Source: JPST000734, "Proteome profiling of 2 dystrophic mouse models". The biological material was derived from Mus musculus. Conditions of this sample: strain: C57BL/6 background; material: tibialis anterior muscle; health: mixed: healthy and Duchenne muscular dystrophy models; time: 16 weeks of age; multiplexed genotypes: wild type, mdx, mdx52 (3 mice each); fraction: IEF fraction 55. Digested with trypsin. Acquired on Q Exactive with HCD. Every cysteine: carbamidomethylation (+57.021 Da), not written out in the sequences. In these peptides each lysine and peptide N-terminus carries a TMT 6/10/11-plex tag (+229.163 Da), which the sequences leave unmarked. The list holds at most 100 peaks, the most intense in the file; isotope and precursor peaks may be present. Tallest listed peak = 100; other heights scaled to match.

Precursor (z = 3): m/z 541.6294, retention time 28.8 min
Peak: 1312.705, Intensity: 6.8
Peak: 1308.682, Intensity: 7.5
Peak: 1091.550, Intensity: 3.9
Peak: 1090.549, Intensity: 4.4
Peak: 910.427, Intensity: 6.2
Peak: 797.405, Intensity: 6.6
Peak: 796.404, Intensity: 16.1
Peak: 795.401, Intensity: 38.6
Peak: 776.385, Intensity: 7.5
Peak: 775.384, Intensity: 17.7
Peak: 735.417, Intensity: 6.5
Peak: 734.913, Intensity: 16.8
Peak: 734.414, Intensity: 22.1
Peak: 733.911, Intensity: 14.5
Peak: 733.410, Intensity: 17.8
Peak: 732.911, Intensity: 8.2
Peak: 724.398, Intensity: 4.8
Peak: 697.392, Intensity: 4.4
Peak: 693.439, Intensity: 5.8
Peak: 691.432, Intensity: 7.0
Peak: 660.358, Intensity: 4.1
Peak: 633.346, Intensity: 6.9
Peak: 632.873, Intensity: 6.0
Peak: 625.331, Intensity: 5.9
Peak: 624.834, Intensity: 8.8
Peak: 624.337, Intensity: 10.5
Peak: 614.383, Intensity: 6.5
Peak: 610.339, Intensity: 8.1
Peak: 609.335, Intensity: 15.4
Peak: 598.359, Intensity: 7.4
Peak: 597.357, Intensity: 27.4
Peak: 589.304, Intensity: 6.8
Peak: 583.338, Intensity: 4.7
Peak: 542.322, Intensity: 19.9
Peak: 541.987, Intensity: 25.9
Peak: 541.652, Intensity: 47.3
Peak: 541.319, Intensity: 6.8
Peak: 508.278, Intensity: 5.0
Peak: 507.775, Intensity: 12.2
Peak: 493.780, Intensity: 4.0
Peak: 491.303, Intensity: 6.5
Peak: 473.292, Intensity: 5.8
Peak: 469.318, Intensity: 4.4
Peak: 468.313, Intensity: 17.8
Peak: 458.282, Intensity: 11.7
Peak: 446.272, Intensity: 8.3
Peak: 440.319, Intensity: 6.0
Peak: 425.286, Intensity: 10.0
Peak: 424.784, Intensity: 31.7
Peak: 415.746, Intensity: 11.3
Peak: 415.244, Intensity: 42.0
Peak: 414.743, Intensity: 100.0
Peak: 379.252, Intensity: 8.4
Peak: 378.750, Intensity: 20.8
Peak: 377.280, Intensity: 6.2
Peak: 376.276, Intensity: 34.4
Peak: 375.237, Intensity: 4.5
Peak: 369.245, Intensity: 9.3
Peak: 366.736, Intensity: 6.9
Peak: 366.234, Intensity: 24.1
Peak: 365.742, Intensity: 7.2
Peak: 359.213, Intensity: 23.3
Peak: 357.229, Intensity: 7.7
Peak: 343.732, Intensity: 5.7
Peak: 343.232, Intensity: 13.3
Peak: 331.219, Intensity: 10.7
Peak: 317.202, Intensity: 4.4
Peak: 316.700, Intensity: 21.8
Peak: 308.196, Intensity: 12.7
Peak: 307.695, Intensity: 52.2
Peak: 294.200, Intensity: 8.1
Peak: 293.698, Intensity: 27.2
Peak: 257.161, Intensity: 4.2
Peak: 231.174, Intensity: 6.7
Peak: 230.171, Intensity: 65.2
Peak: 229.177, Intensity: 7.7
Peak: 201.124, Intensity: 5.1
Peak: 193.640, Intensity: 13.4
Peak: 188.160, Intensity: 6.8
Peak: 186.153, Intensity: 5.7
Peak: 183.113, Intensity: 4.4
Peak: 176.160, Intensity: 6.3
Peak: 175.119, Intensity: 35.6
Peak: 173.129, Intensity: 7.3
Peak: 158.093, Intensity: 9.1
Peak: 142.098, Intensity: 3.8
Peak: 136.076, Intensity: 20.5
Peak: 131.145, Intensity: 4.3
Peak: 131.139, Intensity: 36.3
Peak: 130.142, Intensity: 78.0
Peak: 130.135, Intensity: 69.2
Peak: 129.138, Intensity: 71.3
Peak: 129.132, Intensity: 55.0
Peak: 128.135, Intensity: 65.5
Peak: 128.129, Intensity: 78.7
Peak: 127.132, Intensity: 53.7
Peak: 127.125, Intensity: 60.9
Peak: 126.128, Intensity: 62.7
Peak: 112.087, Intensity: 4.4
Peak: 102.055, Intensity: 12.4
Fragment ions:
y1 175.119
y3 375.237
y4 446.272
y5 609.335
y7 795.401
y8 910.427
b1^2 193.640
b3 614.383
b3^2 307.695
b4^2 357.229
b5^2 414.743
b7^2 507.775
b8^2 589.304
y1-NH3 158.093
y2-NH3 257.161
b2-NH3 468.313
b3-NH3 597.357
immonium E 102.055
immonium R-NH3 112.087
immonium Y 136.076
tag ion 230.171
tag reporter 126.128
tag reporter 127.125
tag reporter 127.132
tag reporter 128.129
tag reporter 128.135
tag reporter 129.132
tag reporter 129.138
tag reporter 130.135
tag reporter 130.142
tag reporter 131.139
tag reporter 131.145
tag ion isotope 231.174
b3^2 isotope 308.196
b5^2 isotope 415.244
b5^2 2nd isotope 415.746
b2-NH3 isotope 469.318
b7^2 isotope 508.278
b3-NH3 isotope 598.359
y5 isotope 610.339
y7 isotope 796.404
y7 2nd isotope 797.405
Potential peptides: {"RVEVN(+0.98)GEYATVR": "very strong"}
PTMs: deamidation on N5
Molecular formula: C67[13C]4H116N19[15N]O23
Theoretical neutral mass: 1621.8627 Da
Backbone bonds with an ion: 8 of 11
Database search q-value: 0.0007
Measured neutral mass: 1621.866 Da
Stretches of unproven order: V2-E3, G6-E7, T10-V11